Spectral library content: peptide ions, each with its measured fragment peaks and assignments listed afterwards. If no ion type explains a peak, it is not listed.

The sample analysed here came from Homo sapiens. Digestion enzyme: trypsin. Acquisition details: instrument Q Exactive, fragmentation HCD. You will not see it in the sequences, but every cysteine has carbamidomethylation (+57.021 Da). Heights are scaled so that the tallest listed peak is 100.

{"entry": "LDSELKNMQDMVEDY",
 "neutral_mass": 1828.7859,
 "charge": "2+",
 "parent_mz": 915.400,
 "peaks": [[136.076, 100, "imm(Y)"], [182.082, 38, "y1"], [229.119, 22, "b2"], [1174.546, 22, "b10"], [587.775, 21, "b10 2+"], [297.109, 20, "y2"], [101.072, 12, "imm(Q)"], [445.193, 11, "b4"], [1305.587, 11, "b11"], [201.124, 10, "a2"], [104.054, 10, "imm(M)"], [344.146, 8, "internal-VED"], [931.461, 7, "b8"], [800.422, 6, "b7"], [558.277, 6, "b5"], [1059.509, 6, "b9"], [279.098, 5, "y2-H2O"]]}
Estimated probability: 99%

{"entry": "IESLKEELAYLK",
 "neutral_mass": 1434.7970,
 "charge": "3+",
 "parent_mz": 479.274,
 "peaks": [[129.103, 100, "y1-H2O"], [215.139, 64, "a2"], [865.468, 50, "y7"], [147.113, 44, "y1"], [136.076, 41, "imm(Y)"], [173.129, 39, "internal-SL-CO"], [130.086, 34, "y1-NH3"], [497.285, 30, "y8 2+"], [993.566, 28, "y8"], [260.197, 25, "y2"], [652.860, 21, "y11-H2O 2+"], [597.344, 19, "y10 2+"], [661.865, 17, "y11 2+"], [423.260, 16, "y3"], [494.298, 16, "y4"], [102.055, 16, "imm(E)"], [736.424, 15, "y6"], [243.134, 15, "b2"], [607.383, 13, "y5"], [242.186, 12, "y2-H2O"], [201.124, 11, "internal-SL"], [199.072, 10, "internal-ES-H2O"], [847.456, 9, "y7-H2O"], [217.082, 8, "internal-ES"], [553.826, 7, "y9 2+"], [458.263, 7, "internal-ESLK"], [829.432, 6, "b7"], [1106.649, 5, "y9"], [488.772, 5, "y8-NH3 2+"], [312.155, 5, "b3-H2O"]]}
Estimated probability: 99%

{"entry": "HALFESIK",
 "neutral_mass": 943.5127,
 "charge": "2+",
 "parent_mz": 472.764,
 "peaks": [[110.072, 100, "imm(H)"], [209.103, 55, "b2"], [147.113, 40, "y1"], [130.086, 31, "y1-NH3"], [181.109, 31, "a2"], [807.462, 30, "y7"], [129.102, 27, "y1-H2O"], [736.424, 26, "y6"], [685.331, 22, "b6"], [667.321, 21, "b6-H2O"], [598.299, 17, "b5"], [304.177, 15, "b3-H2O"], [322.188, 13, "b3"], [347.229, 13, "y3"], [469.257, 11, "b4"], [623.340, 10, "y5"], [260.197, 8, "y2"], [120.081, 8, "imm(F)"], [476.271, 5, "y4"], [364.150, 5, "internal-FES"], [657.334, 5, "a6"], [346.140, 5, "internal-FES-H2O"], [477.235, 5, "internal-LFES"], [780.406, 4, "b7-H2O"], [463.760, 3, "precursor-H2O 2+"]]}
Estimated probability: 99%